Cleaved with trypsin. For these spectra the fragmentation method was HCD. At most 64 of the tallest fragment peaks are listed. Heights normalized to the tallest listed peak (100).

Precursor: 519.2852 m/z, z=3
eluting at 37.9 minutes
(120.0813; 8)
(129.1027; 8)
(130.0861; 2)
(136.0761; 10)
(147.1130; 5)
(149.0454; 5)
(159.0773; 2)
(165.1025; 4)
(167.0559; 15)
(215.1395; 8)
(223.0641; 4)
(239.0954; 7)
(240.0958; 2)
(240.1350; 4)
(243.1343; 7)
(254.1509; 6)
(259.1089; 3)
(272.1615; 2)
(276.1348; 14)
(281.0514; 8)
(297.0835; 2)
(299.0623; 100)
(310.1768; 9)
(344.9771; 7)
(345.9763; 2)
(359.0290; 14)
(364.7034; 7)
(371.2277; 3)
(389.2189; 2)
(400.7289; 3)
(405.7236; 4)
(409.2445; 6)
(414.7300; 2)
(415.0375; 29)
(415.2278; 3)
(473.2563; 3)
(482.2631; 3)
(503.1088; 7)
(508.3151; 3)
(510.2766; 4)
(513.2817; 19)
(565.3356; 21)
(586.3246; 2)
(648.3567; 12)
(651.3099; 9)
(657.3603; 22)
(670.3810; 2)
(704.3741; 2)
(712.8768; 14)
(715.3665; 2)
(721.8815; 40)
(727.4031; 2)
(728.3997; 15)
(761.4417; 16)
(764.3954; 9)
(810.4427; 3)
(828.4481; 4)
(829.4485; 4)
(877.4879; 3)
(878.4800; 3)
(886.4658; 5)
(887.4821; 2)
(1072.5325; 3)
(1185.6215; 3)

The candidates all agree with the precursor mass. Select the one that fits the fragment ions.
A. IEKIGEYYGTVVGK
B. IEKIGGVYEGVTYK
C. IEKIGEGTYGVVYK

IEKIGEGTYGVVYK, listed as C. Counting the matched b and y ions gives 9 for A, 8 for B and 20 for C.

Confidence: confident, 99%
Assigned peaks: {"y13++": 721.8815, "y12++": 657.3603, "y5": 565.3356, "precursor-H2O+++": 513.2817, "y6": 728.3997, "y13-H2O++": 712.8768, "y12-H2O++": 648.3567, "immonium Y": 136.0761, "y2": 310.1768, "a2": 215.1395, "y1-H2O": 129.1027, "b2": 243.1343, "y6++": 364.7034, "y3": 409.2445, "y8": 886.4658, "y1": 147.1130, "y7": 829.4485, "b8": 828.4481, "b8-H2O++": 405.7236, "y10": 1072.5325, "y4": 508.3151, "b3": 371.2277, "b8-H2O": 810.4427, "y7++": 415.2278, "y11": 1185.6215, "int. GT": 159.0773, "b8++": 414.7300, "b7": 727.4031, "y1-NH3": 130.0861, "b6": 670.3810}